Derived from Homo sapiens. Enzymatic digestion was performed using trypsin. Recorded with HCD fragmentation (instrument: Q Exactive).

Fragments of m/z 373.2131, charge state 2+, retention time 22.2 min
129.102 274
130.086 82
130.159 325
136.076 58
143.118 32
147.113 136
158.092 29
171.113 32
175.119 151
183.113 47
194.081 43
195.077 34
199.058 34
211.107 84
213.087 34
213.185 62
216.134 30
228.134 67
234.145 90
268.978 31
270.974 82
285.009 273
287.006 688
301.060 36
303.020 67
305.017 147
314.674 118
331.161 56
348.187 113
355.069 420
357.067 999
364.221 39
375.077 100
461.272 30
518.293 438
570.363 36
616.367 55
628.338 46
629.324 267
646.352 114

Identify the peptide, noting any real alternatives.
VQGLNSK
Assignment confidence: firm

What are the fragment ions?
y1-H2O = 129.102 | y1-NH3 = 130.086 | y1 = 147.113 | b2-NH3 = 211.107 | y2-H2O = 216.134 | b2 = 228.134 | y2 = 234.145 | y6-H2O²⁺ = 314.674 | y3-NH3 = 331.161 | y3 = 348.187 | y4 = 461.272 | y5 = 518.293 | y6-H2O = 628.338 | y6-NH3 = 629.324 | y6 = 646.352

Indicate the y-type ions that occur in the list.
y1, y2, y3, y4, y5 and y6.

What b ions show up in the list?
b2.

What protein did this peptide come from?
Filamin-C (FLNC, Q14315), residues 971 to 977.